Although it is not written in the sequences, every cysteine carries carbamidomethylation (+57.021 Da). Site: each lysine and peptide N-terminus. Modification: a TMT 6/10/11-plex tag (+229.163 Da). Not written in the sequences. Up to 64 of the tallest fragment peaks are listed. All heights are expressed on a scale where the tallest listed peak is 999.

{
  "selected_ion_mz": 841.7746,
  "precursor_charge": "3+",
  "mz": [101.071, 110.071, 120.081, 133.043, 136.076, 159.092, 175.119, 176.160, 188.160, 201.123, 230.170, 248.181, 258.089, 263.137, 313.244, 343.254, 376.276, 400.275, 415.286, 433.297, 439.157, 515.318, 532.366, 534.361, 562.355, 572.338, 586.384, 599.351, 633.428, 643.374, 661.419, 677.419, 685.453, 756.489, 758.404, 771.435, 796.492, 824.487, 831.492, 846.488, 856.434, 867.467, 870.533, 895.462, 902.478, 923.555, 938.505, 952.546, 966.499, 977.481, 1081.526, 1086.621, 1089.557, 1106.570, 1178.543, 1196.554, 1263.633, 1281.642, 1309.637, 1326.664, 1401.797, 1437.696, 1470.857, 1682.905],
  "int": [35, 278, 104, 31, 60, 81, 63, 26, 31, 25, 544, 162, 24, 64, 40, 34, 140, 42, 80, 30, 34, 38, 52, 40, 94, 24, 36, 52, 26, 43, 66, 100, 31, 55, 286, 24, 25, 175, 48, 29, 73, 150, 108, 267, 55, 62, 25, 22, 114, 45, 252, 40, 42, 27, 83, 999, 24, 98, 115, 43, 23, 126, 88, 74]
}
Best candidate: WVGADHADDIQYVFGKPF, probability 99%
Mods: only the fixed ones | Precursor mass error: +0.8 ppm | Share of listed intensity explained: 72% | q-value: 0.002 | Source protein: Bile salt-activated lipase (CEL, P19835) | Species: Homo sapiens | Neutral mass: 2522.302 Da | Termini: one end was not made by the enzyme | Residues whose order the peaks leave open: W1-V2, G15-K16, P17-F18
Fragment annotation:
* 1196.554 = b9
* 230.170 = whole tag
* 758.404 = b5
* 110.071 = imm H
* 895.462 = b6
* 1081.526 = b8
* 824.487 = y5
* 867.467 = a6
* 1437.696 = b11
* 1309.637 = b10
* 966.499 = b7
* 120.081 = imm F
* 677.419 = y4
* 1281.642 = a10
* 562.355 = internal FGK
* 1178.543 = b9-H2O
* 159.092 = imm W
* 415.286 = internal GK
* 661.419 = internal VFGK
* 263.137 = y2
* 923.555 = y6
* 136.076 = imm Y
* 643.374 = b4
* 1086.621 = y7
* 515.318 = b2
* 101.071 = imm Q
* 439.157 = internal DHAD
* 938.505 = a7
* 572.338 = b3

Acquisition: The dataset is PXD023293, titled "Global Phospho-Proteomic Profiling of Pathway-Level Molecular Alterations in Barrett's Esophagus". Sample: Homo sapiens. Sample conditions: material: esophageal biopsy; multiplexed: Barrett's esophagus, paired adjacent normal and non-Barrett's control biopsies. Proteins were subjected to digestion with trypsin. Data were collected on Q Exactive HF-X. Where isotope peaks gave a fragment's charge, it was converted to its singly charged m/z.